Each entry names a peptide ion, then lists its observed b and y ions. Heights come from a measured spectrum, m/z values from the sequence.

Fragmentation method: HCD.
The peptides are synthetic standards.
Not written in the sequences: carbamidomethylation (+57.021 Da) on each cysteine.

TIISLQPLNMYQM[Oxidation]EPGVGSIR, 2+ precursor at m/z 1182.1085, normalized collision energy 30
- (1835.878, 20) = y16
- (1707.819, 529) = y15
- (1610.766, 30) = y14
- (1497.682, 90) = y13
- (1383.640, 90) = y12
- (1252.599, 220) = y11
- (1089.536, 180) = y10
- (961.477, 170) = y9
- (854.413, 240) = y15 2+
- (814.442, 170) = y8
- (685.399, 999) = y7
- (656.398, 110) = b6
- (588.346, 70) = y6
- (528.339, 110) = b5
- (432.257, 370) = y4
- (415.255, 290) = b4
- (375.235, 30) = y3
- (328.223, 230) = b3
- (288.203, 40) = y2
- (215.139, 729) = b2
- (175.119, 140) = y1

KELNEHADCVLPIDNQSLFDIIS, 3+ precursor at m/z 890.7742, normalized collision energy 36
- (1309.620, 380) = b11
- (1196.536, 170) = b10
- (1170.052, 130) = b20 2+
- (1112.539, 40) = b19 2+
- (1097.468, 80) = b9
- (1039.005, 60) = b18 2+
- (982.463, 100) = b17 2+
- (938.947, 110) = b16 2+
- (937.437, 130) = b8
- (874.917, 80) = b15 2+
- (822.410, 90) = b7
- (817.896, 150) = b14 2+
- (760.382, 190) = b13 2+
- (751.373, 190) = b6
- (703.840, 180) = b12 2+
- (655.314, 999) = b11 2+
- (614.314, 60) = b5
- (598.772, 719) = b10 2+
- (549.238, 619) = b9 2+
- (469.222, 150) = b8 2+
- (411.709, 20) = b7 2+
- (376.190, 210) = b6 2+
- (371.229, 60) = b3
- (258.145, 40) = b2
- (219.134, 609) = y2
- (110.071, 190) = immonium H
- (106.050, 80) = y1

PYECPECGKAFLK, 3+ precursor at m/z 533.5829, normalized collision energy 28
- (1209.575, 40) = y10
- (1121.439, 10) = b9
- (1049.545, 380) = y9
- (993.344, 20) = b8
- (952.492, 50) = y8
- (936.323, 40) = b7
- (823.449, 280) = y7
- (776.292, 130) = b6
- (751.344, 999) = y12 2+
- (726.818, 40) = b12 2+
- (669.813, 829) = y11 2+
- (663.419, 220) = y6
- (647.249, 40) = b5
- (606.397, 40) = y5
- (605.291, 709) = y10 2+
- (550.197, 509) = b4
- (525.276, 749) = y9 2+
- (478.302, 120) = y4
- (476.750, 20) = y8 2+
- (412.228, 220) = y7 2+
- (407.265, 60) = y3
- (390.166, 210) = b3
- (332.213, 30) = y6 2+
- (261.123, 410) = b2
- (260.197, 110) = y2
- (147.113, 330) = y1

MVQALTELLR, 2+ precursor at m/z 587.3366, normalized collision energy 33
- (1042.625, 80) = y9
- (943.557, 999) = y8
- (815.499, 949) = y7
- (744.461, 589) = y6
- (631.377, 699) = y5
- (543.296, 30) = b5
- (530.330, 210) = y4
- (521.816, 10) = y9 2+
- (472.282, 40) = y8 2+
- (430.212, 160) = b4
- (401.287, 180) = y3
- (372.734, 20) = y6 2+
- (359.175, 370) = b3
- (316.192, 20) = y5 2+
- (288.203, 80) = y2
- (231.116, 320) = b2
- (175.119, 150) = y1